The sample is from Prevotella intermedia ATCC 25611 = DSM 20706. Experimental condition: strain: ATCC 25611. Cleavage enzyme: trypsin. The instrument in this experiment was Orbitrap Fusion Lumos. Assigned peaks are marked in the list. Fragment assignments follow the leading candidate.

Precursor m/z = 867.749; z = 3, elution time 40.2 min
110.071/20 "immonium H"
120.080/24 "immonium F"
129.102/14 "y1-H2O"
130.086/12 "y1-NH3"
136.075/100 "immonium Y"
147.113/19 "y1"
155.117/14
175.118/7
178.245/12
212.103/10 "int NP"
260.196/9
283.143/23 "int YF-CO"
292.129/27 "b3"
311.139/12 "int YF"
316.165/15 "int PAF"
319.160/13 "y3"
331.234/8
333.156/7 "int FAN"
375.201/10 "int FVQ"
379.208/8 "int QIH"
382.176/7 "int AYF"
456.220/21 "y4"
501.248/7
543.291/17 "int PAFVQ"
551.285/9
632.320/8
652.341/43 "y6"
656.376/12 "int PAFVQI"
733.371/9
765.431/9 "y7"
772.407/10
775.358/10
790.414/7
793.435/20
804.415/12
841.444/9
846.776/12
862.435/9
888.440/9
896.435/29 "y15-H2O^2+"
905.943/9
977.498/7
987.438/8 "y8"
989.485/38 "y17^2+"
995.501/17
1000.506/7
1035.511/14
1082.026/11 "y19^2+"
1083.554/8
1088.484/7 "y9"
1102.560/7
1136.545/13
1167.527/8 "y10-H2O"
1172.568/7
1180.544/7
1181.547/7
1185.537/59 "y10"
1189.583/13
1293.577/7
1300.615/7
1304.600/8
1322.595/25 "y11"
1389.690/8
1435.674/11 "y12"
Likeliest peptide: GAYFANPAFVQIHPTC[Cysteinyl]IPVHGDK
Probability: 90%
PTMs: cysteinylation on C16
Backbone bonds with an ion: 13 of 22
Source protein: succinate dehydrogenase (sdhA, A0A0S3UKA6)
Species: Prevotella intermedia
Observed mass: 2600.225 Da